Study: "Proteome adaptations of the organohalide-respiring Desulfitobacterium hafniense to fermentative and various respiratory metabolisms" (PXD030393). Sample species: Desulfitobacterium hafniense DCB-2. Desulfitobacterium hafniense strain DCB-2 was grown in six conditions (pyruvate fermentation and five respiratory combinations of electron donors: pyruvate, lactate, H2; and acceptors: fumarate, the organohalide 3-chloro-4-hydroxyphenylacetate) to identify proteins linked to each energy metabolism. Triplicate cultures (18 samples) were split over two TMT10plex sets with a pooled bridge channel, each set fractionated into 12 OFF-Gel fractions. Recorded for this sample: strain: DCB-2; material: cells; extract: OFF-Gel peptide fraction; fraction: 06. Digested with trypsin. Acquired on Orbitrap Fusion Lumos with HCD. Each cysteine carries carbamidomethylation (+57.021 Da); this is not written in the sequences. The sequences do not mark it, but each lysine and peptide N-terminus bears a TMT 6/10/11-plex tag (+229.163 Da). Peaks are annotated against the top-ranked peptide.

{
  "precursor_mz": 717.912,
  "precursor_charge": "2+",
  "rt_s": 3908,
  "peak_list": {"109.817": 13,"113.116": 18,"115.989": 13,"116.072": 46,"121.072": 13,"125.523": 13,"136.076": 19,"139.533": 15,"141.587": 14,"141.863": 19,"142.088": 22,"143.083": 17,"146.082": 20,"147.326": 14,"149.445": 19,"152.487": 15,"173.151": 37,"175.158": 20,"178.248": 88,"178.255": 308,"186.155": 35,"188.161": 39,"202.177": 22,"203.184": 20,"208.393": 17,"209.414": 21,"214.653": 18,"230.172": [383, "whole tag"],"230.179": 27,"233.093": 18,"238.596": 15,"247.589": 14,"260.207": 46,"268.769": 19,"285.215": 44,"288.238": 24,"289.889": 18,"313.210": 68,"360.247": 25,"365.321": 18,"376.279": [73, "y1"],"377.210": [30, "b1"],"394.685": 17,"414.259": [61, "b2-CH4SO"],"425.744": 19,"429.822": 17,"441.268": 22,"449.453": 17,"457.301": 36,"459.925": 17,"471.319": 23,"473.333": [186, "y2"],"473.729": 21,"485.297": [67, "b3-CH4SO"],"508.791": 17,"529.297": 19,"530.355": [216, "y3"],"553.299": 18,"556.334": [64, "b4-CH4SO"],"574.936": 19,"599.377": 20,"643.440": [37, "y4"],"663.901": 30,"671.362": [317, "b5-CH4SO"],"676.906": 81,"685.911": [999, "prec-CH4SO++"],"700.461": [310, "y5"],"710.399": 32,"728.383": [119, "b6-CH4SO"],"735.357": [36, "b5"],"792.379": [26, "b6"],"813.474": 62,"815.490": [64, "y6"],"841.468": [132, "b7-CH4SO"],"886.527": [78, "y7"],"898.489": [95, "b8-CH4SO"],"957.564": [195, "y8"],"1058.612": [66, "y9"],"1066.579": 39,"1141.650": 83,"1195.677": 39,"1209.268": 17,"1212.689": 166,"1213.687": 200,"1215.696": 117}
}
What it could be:
#1 M[Oxidation]TAAN[Deamidated]GLGPK 99%
Modifications: oxidation on M1 and deamidation on N5; Elemental formula: C56[13C]8H109N13[15N]2O19S; Calculated monoisotopic mass: 1433.7954 Da; Backbone bonds with an ion: 9 of 9; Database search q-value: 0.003; Species: Desulfitobacterium hafniense; Neutral mass: 1433.809 Da; Residues whose order the peaks leave open: none